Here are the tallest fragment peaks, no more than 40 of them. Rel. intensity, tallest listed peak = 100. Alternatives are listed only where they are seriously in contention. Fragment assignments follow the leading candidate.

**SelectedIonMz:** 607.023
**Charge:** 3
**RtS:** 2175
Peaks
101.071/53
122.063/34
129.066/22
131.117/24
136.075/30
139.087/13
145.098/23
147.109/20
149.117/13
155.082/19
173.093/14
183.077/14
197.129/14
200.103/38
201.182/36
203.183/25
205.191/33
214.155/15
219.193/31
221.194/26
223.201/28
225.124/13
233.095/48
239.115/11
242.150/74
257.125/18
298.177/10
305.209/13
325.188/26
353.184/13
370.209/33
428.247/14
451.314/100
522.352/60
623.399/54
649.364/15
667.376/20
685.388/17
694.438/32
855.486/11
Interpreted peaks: 451.314: y1 +K[iTRAQ8plex], 522.352: y2 +A, 623.399: y3 +T, 694.438: y4 +A, 242.150: b2 +IQ, 370.209: b3 +Q, 685.388: b6 +LTT, 855.486: b8 +LG, 225.124: b2-NH3, 353.184: b3-NH3, 667.376: b6-H2O, 214.155: a2, 200.103: GAA internal, 101.071: immonium Q, 305.209: whole tag
Putative IDs:
* IQQLTTLGAAQATAK[iTRAQ8plex] | confident, 99%
Molecular formula: C72[13C]7H139N22[15N]O25
Calculated mass: 1818.0518 Da
Matched intensity: 49%
Cleavages seen: 8 of 14
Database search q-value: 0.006
Protein: Prefoldin subunit 5 (PFDN5, A0A452FGR0)
Organism: Capra hircus
Measured neutral mass: 1818.047 Da

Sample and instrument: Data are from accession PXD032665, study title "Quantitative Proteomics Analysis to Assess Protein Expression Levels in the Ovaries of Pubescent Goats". Origin (species): Capra hircus. Experimental condition: strain: Anhui white goat; material: ovary; itraq mix: prepubertal and pubertal ovaries. The enzyme used for digestion was trypsin. Data acquired on Q Exactive HF.